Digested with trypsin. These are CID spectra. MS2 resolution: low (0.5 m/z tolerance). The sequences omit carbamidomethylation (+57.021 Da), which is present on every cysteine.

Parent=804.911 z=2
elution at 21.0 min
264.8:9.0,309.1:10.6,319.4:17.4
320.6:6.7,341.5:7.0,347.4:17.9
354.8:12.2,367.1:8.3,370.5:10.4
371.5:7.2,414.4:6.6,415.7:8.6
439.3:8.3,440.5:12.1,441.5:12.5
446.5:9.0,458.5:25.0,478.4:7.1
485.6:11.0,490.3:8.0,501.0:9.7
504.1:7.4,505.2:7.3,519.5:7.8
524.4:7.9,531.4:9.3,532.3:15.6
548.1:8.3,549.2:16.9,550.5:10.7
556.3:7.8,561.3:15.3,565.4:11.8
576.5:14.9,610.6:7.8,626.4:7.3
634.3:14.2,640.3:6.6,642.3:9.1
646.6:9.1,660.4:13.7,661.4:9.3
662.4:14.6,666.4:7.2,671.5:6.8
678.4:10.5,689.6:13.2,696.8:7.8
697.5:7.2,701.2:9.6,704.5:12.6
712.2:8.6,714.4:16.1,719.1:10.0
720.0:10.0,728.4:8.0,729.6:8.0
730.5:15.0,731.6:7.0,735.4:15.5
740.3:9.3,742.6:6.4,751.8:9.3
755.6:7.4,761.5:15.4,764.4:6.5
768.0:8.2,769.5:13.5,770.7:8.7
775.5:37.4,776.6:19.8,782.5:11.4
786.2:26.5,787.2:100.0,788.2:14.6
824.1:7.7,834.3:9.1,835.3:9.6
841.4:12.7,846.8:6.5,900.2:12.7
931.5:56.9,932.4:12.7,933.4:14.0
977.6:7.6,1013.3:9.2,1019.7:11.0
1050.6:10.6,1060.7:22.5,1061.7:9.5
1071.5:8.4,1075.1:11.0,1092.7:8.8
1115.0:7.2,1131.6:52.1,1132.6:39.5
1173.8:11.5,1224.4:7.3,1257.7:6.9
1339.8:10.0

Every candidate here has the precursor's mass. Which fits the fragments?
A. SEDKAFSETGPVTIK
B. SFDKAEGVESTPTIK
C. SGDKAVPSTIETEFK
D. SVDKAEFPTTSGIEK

B
For the b and y ions, the match counts are 6 for A, 15 for B, 6 for C and 9 for D.

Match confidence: near certain
Fragment ions: 458.5 is y4+; 646.6 is y6+; 775.5 is y7+; 931.5 is y9+; 1060.7 is y10+; 1131.6 is y11+; 761.5 is y14++; 478.4 is b4+; 549.2 is b5+; 678.4 is b6+; 735.4 is b7+; 834.3 is b8+; 1050.6 is b10+; 531.4 is b5-H2O+; 532.3 is b5-NH3+; 660.4 is b6-H2O+; 776.6 is y7+ isotope; 932.4 is y9+ isotope; 1061.7 is y10+ isotope; 1132.6 is y11+ isotope